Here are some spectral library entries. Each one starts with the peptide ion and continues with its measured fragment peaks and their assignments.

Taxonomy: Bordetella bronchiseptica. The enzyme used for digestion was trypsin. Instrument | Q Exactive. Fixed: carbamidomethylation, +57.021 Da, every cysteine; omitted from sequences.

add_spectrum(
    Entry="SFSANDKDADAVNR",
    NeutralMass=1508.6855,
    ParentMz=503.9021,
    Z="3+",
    peakList=[(103.055,2),(110.072,2),(112.087,2,"R-NH3 immonium"),(113.071,1),(120.081,40,"F immonium"),(129.102,18),(130.086,2),(131.082,11,"internal SA-CO"),(141.066,2,"internal SA-H2O"),(143.118,1),(144.081,7),(147.113,3),(158.092,2,"y1-NH3"),(159.076,9,"internal SA"),(162.091,15),(169.133,2),(175.119,9,"y1"),(183.149,5),(186.087,2,"internal AN"),(187.072,2,"internal DA"),(202.082,1,"internal ND-CO"),(207.113,100,"a2"),(209.092,2),(226.118,5),(230.077,4,"internal ND"),(233.132,2),(235.107,10,"b2"),(244.129,3,"internal DK"),(254.113,1),(255.109,1,"internal SAN-H2O"),(258.108,1,"internal ADA"),(272.136,5,"y2-NH3"),(273.120,1,"internal SAN"),(289.162,5,"y2"),(296.124,1),(301.114,1,"internal AND"),(302.098,1,"internal DAD"),(304.129,3,"b3-H2O"),(322.141,2,"b3"),(323.134,4),(341.146,2),(373.134,1,"internal DADA"),(388.147,3,"internal SAND"),(388.229,6,"y3"),(444.731,3,"y8^2"),(459.268,21,"y4"),(473.201,1,"internal NDKD"),(502.245,2,"y9^2"),(559.265,3,"y10^2"),(574.294,9,"y5"),(594.784,3,"y11^2"),(629.300,1,"y12-H2O^2"),(631.264,2),(638.299,8,"y12^2"),(645.331,14,"y6"),(732.342,3),(746.404,1),(760.358,24,"y7"),(796.342,2),(817.328,2),(888.455,6,"y8"),(1003.483,4,"y9"),(1100.497,1,"y10-NH3"),(1117.527,2,"y10")]
)
Confidence in the match: high, 99%

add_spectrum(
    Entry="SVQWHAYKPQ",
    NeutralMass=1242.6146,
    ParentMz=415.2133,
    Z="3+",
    peakList=[(101.072,10,"Q immonium"),(104.595,6),(110.072,32,"H immonium"),(112.076,3),(114.092,17),(120.081,14),(129.066,4,"y1-H2O"),(129.103,33),(130.050,5,"y1-NH3"),(130.066,13),(130.087,8),(136.076,6,"Y immonium"),(141.102,4),(143.118,6),(147.076,14,"y1"),(147.113,6),(156.077,4),(157.133,3),(159.092,7,"W immonium"),(159.113,100,"a2"),(170.060,5),(171.113,3),(175.120,14),(181.108,6,"internal HA-CO"),(185.165,8),(187.108,8,"b2"),(187.145,3),(199.181,6),(201.123,9),(209.104,15,"internal HA"),(211.107,3),(217.134,3),(219.081,4),(227.103,4,"y2-NH3"),(228.135,3,"internal VQ"),(244.129,59,"y2"),(247.075,3),(269.140,6),(270.122,8),(287.149,7),(288.203,3),(297.135,8),(324.145,4,"internal WH"),(326.145,4),(341.697,3),(354.156,4),(371.239,4),(372.231,3),(407.182,3),(418.382,3),(435.177,8),(485.284,8),(500.264,5,"internal HAYK"),(506.218,4),(520.755,6,"y8-NH3^2"),(535.290,5,"y4"),(538.760,4),(574.279,5),(584.348,3),(585.337,6),(601.338,9),(606.326,8,"y5"),(628.311,4),(743.383,5,"y6")]
)
Confidence in the match: high, 99%

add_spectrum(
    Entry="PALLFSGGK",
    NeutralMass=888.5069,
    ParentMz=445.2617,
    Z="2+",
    peakList=[(101.071,10),(102.056,15),(104.443,16),(104.450,24),(109.590,8),(110.072,19),(115.087,12),(117.066,30),(120.081,83,"F immonium"),(129.102,76,"y1-H2O"),(130.086,19,"y1-NH3"),(136.076,17),(141.103,87,"a2"),(145.061,66),(147.113,26,"y1"),(156.660,9),(157.133,10),(158.093,23),(160.178,7),(167.055,20),(169.097,92,"b2"),(175.119,100),(185.055,15),(186.124,15,"y2-H2O"),(187.144,17),(197.128,8),(199.181,24),(201.108,8),(201.123,45),(204.134,17,"y2"),(227.175,10),(229.119,25),(230.078,13),(260.087,51),(261.155,36,"y3"),(271.178,17),(277.140,9),(282.184,21,"b3"),(288.204,12),(290.145,9),(322.710,9),(325.508,10),(329.777,8),(348.188,50,"y4"),(359.029,51),(401.288,54),(403.229,19),(417.752,9),(417.802,19),(495.256,30,"y5"),(516.313,66),(531.324,27),(608.333,21),(629.396,30),(655.354,9),(721.420,27,"y7"),(744.420,20),(759.441,9),(760.443,12),(792.466,21,"y8"),(793.458,18)]
)
Confidence in the match: high, 99%

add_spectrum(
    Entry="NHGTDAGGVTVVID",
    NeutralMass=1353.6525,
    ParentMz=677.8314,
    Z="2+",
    peakList=[(101.072,9,"internal AG-CO"),(104.437,12),(110.072,39,"H immonium"),(112.087,7),(115.087,9),(120.081,47),(129.066,10,"internal AG"),(129.103,40),(130.086,9),(136.076,29),(147.113,28),(155.082,10),(157.134,7),(158.093,8),(169.061,13),(171.149,31,"internal VV-CO"),(173.092,10),(173.129,45,"internal VT-CO"),(175.119,28),(183.114,22,"internal VT-H2O"),(185.165,50,"internal VI-CO"),(186.088,37,"internal AGG"),(197.129,8),(199.145,28,"internal VV"),(200.140,25),(201.123,32,"internal VT"),(213.160,32,"internal VI"),(215.139,8),(226.118,8),(228.135,17),(229.118,8,"y2-H2O"),(233.129,12),(235.082,7,"b2-NH3"),(240.134,17),(247.129,46,"y2"),(252.109,27,"b2"),(297.156,7),(299.172,10),(300.192,7,"internal VTV"),(446.699,86,"b10-H2O^2"),(455.707,28,"b10^2"),(476.740,8),(496.230,20,"b11-H2O^2"),(525.206,9,"b5"),(596.244,17,"b6"),(653.265,15,"b7"),(692.360,15),(710.284,56,"b8"),(781.359,9,"a9"),(809.355,47,"b9"),(855.421,8),(866.377,7),(872.447,9),(874.420,7),(875.369,8),(892.391,100,"b10-H2O"),(910.405,46,"b10"),(952.482,9),(971.481,12),(991.465,25,"b11-H2O"),(993.446,7),(1009.474,46,"b11"),(1108.541,23,"b12"),(1156.553,9)]
)
Confidence in the match: high, 99%